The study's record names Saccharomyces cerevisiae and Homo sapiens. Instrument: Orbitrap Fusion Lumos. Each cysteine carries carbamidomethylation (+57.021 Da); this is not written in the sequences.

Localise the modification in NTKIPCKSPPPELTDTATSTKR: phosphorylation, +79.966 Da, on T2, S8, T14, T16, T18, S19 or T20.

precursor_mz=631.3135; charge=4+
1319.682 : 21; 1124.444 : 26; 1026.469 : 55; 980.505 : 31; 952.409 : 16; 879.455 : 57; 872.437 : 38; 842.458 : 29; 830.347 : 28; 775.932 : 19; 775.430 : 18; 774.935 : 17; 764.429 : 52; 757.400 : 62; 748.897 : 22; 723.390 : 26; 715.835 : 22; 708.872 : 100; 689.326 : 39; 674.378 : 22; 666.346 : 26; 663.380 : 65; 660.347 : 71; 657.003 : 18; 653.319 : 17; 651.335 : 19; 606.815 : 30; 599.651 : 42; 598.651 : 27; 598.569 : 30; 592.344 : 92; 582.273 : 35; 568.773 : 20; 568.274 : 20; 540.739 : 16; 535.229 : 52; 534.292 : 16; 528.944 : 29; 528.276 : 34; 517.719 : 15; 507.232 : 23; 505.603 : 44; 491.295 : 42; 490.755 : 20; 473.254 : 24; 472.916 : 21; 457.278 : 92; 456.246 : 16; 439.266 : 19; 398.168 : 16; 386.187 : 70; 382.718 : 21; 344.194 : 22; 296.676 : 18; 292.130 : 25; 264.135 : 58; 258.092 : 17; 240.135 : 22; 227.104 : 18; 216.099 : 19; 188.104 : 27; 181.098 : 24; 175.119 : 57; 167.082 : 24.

Site = S8; peptide = NTKIPCKS(ph)PPPELTDTATSTKR. A modification at S8 accounts for b4 at 457.278, y18³⁺ at 689.326 and b7 at 842.458, whereas one at T2 does not. The ions y12²⁺ at 660.347, y13²⁺ at 708.872 and y14²⁺ at 757.400 fit S8 and not T14. With the modification on S8 there is a fit to y12²⁺ at 660.347, y13²⁺ at 708.872 and y14²⁺ at 757.400; with it on T16 there is not.

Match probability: 99%
Ions assigned:
mz,ion
175.119,y1 +R
491.295,y4 +STK
592.344,y5 +T
296.676,y5²⁺
663.380,y6 +A
764.429,y7 +T
382.718,y7²⁺
879.455,y8 +D
980.505,y9 +T
490.755,y9²⁺
1319.682,y12 +PEL
660.347,y12²⁺
708.872,y13²⁺ +P
472.916,y13³⁺
757.400,y14²⁺ +P
689.326,y18³⁺
216.099,b2 +NT
344.194,b3 +K
457.278,b4 +I
842.458,b7 +PCK
651.335,y12-H2O²⁺
439.266,b4-H2O
456.246,b8-H3PO4²⁺
666.346,b12-H3PO4²⁺
188.104,a2
606.815,parent-H3PO4⁴⁺
227.104,internal PE
258.092,internal PC
386.187,internal PCK
534.292,internal PPPEL
653.319,internal PPELTD
473.254,y13³⁺ isotope